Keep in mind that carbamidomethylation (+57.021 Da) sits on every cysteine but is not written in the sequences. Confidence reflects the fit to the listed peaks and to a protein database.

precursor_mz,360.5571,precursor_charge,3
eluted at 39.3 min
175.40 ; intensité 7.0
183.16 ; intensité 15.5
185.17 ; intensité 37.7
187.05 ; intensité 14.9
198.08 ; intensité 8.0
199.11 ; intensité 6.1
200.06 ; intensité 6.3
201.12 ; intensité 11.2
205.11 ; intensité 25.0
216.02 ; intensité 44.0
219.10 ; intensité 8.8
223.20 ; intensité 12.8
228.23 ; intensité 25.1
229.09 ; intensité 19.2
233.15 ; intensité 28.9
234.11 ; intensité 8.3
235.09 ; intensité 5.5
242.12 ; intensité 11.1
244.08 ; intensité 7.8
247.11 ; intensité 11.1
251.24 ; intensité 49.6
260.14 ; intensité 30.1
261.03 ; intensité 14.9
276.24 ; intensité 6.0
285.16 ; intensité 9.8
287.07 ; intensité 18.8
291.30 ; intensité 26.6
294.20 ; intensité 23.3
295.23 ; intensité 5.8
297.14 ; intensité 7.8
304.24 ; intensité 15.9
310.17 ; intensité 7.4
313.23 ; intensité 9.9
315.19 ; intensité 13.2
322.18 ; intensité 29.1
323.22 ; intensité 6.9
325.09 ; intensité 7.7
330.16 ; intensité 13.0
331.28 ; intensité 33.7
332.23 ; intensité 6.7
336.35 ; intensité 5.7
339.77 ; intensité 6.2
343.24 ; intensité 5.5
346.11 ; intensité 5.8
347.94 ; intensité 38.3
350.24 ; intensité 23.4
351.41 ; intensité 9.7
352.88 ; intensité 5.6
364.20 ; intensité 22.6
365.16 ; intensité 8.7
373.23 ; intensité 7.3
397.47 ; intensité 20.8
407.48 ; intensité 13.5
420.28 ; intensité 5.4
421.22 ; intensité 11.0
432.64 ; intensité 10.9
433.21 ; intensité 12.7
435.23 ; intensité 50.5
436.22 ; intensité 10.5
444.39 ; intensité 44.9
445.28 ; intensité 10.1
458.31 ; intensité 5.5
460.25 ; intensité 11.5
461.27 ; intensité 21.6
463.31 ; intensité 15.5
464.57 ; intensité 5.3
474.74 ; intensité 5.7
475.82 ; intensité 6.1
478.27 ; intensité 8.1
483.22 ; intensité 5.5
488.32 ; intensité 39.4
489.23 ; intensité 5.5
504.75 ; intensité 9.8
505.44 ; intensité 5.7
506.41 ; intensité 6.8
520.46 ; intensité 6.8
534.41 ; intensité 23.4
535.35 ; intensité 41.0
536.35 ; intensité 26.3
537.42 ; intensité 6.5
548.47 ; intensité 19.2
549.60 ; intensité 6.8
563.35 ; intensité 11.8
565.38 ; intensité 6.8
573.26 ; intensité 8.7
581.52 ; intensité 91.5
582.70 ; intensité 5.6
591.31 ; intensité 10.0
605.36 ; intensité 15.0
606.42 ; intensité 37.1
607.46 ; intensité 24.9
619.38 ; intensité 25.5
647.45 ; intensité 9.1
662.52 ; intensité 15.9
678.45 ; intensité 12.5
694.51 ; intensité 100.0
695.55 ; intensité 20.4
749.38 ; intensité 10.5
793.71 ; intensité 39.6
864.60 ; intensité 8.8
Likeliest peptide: ASGAVIHLALK, probability 99%
Modifications: none; Calculated monoisotopic mass: 1078.6499 Da; Backbone bonds with an ion: 8 of 10; Protein: Splicing factor 3A subunit 1 (Sf3a1, Q8K4Z5); Location: 774-784; Organism: Mus musculus; Peptide ends: one end was not made by the enzyme
Assignments: 198.08 b_3-18 | 216.02 b_3 | 260.14 y_2 | 287.07 b_4 | 291.30 y_5^2 | 313.23 y_3-18 | 331.28 y_3 | 347.94 y_6^2 | 397.47 y_7^2 | 444.39 y_4 | 445.28 y_4 iso1 | 461.27 y_9^2 | 581.52 y_5 | 582.70 y_5 iso1 | 694.51 y_6 | 695.55 y_6 iso1 | 749.38 b_8 | 793.71 y_7 | 864.60 y_8

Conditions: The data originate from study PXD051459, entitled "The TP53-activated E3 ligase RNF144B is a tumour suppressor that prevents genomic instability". The origin of the sample is Mus musculus. The digesting enzyme was trypsin. Instrument = Orbitrap Eclipse; fragmentation = HCD. Fragment tolerance: 0.5 m/z.